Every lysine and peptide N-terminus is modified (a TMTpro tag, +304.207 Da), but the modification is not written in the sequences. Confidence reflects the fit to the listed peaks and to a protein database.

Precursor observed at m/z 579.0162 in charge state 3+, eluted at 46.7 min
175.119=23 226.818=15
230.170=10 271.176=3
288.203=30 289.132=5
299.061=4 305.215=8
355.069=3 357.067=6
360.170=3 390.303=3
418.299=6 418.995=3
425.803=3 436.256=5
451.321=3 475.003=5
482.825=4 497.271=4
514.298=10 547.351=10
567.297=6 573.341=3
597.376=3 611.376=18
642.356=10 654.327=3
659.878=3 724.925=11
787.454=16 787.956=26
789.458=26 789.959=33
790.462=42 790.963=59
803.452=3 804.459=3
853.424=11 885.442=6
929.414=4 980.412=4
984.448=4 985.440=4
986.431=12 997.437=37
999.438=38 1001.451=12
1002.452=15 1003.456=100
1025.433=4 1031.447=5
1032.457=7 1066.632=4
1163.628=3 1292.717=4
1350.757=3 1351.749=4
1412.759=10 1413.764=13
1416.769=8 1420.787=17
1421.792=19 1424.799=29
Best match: LKNEQPQ[+0.9840]IR
Confidence: very high, 98%
Formula: C64[13C]14H133N17[15N]4O22
Explained intensity: 18%
Bond coverage: 7 of 8
Labelled peaks:
175.119=23 [y1] 226.818=15 [?]
230.170=10 [?] 271.176=3 [y2-NH3]
288.203=30 [y2] 289.132=5 [?]
299.061=4 [?] 305.215=8 [whole tag]
355.069=3 [?] 357.067=6 [?]
360.170=3 [?] 390.303=3 [a1]
418.299=6 [b1] 418.995=3 [?]
425.803=3 [b2++] 436.256=5 [?]
451.321=3 [?] 475.003=5 [?]
482.825=4 [b3++] 497.271=4 [y4-NH3]
514.298=10 [y4] 547.351=10 [b4++]
567.297=6 [?] 573.341=3 [parent-NH3+++]
597.376=3 [?] 611.376=18 [b5++]
642.356=10 [y5] 654.327=3 [?]
659.878=3 [?] 724.925=11 [?]
787.454=16 [?] 787.956=26 [?]
789.458=26 [?] 789.959=33 [?]
790.462=42 [?] 790.963=59 [?]
803.452=3 [?] 804.459=3 [?]
853.424=11 [?] 885.442=6 [y7]
929.414=4 [?] 980.412=4 [?]
984.448=4 [?] 985.440=4 [?]
986.431=12 [?] 997.437=37 [?]
999.438=38 [?] 1001.451=12 [?]
1002.452=15 [?] 1003.456=100 [?]
1025.433=4 [?] 1031.447=5 [?]
1032.457=7 [?] 1066.632=4 [?]
1163.628=3 [?] 1292.717=4 [?]
1350.757=3 [?] 1351.749=4 [?]
1412.759=10 [?] 1413.764=13 [?]
1416.769=8 [?] 1420.787=17 [?]
1421.792=19 [?] 1424.799=29 [?]

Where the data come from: Enzyme: trypsin. Mass spectrometer: Orbitrap Fusion Lumos.